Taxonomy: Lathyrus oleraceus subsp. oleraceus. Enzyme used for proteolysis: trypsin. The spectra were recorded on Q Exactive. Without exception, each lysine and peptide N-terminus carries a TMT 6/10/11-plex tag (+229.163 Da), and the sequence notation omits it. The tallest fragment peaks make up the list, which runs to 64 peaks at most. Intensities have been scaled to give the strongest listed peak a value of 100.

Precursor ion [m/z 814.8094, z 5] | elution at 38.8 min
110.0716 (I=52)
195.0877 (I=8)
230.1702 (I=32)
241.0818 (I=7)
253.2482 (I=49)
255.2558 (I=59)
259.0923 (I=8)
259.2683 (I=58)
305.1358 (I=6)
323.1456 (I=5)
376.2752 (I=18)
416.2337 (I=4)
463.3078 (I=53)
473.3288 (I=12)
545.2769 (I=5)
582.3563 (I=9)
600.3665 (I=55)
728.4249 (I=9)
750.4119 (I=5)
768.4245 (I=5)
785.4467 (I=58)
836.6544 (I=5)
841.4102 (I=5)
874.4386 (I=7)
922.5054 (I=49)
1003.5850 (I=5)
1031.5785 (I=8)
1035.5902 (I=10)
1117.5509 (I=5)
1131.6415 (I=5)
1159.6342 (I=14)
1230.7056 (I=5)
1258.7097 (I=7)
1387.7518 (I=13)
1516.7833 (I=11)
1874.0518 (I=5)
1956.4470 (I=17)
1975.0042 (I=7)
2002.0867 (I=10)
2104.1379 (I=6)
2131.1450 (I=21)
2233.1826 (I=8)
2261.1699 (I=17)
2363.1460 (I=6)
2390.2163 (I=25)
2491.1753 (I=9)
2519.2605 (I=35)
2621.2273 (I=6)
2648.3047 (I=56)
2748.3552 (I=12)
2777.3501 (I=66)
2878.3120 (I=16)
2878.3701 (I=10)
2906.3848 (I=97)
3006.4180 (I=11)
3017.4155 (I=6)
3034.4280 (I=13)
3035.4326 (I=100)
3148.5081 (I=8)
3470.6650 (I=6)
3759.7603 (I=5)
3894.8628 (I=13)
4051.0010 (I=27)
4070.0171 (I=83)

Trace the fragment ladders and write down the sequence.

The precursor is at m/z 814.8094, its charge is 5+, and its neutral mass is 4069.011 Da.

y series from the C-terminal end, starting value H2O + H+ (19.018):
y1 376.2752: +357.2574 = K(+229.16)
y2 463.3078: +87.0326 = S
y3 600.3665: +137.0587 = H
y4 728.4249: +128.0584 = Q
y5 785.4467: +57.0218 = G
y6 922.5054: +137.0587 = H
y7 1035.5902: +113.0848 = L/I
Interval from the last y ion to the full peptide (MH+): 3034.43 = a gap (residues unknown)

Starting from a proton (1.007), the b series reads from the N-terminus:
b? 416.2337: +415.2264 = maybe W, or A + D, or E + G, after taking off the terminal +229.16; order not shown
b? 545.2769: +129.0432 = E
b? 1031.5785: +486.3016 = maybe E + K(+229.16); order not shown
b? 1159.6342: +128.0557 = Q
b? 1258.7097: +99.0755 = V
b? 1387.7518: +129.0421 = E
b? 1516.7833: +129.0315 = E
b? 1874.0518: +357.2685 = K(+229.16)
b? 2261.1699: +387.1181 = a gap (residues unknown)
b? 2390.2163: +129.0464 = E
b? 2519.2605: +129.0442 = E
b? 2648.3047: +129.0442 = E
b? 2777.3501: +129.0454 = E
b? 2906.3848: +129.0347 = E
b? 3035.4326: +129.0478 = E
b? 3148.5081: +113.0755 = L/I
b? 3470.6650: +322.1569 = a gap (residues unknown)
The whole peptide (MH+ - H2O) lies 581.34 above the last b ion, matching a gap (residues unknown)

These singly charged ions give only part of the sequence: [gap 415.2264]E[gap 486.3016]QVEEK[gap 387.1181]EEEEEELHGQHSK. L = Leu or Ile.

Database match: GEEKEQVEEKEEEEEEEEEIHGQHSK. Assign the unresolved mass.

415.2264 = [TMT6plex]-GE (calculated 415.227)
486.3016 = K[TMT6plex]E (calculated 486.300)
387.1181 = EEE (calculated 387.128)
Total: 4069.006 Da calculated, 4069.011 Da from the precursor.

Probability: 99%
Peak assignments: [(3035.43, "b19"), (2906.38, "b18"), (4070.02, "parent"), (2777.35, "b17"), (785.45, "y5"), (2648.30, "b16"), (600.37, "y3"), (463.31, "y2"), (110.07, "imm. H"), (922.51, "y6"), (2519.26, "b15"), (230.17, "cleaved tag"), (2390.22, "b14"), (376.28, "y1"), (2261.17, "b13"), (1159.63, "b6"), (1387.75, "b8"), (1516.78, "b9"), (1035.59, "y7"), (582.36, "y3-18"), (728.42, "y4"), (1031.58, "b5"), (3148.51, "b20"), (195.09, "internal-HG"), (2233.18, "a13"), (259.09, "internal-EE"), (241.08, "internal-EE-18"), (1258.71, "b7"), (3470.67, "b23"), (3017.42, "b19-18"), (1874.05, "b10"), (1003.59, "a5"), (545.28, "b3"), (323.15, "internal-HGQ"), (768.42, "y5-17"), (1131.64, "a6"), (1230.71, "a7"), (416.23, "b2")]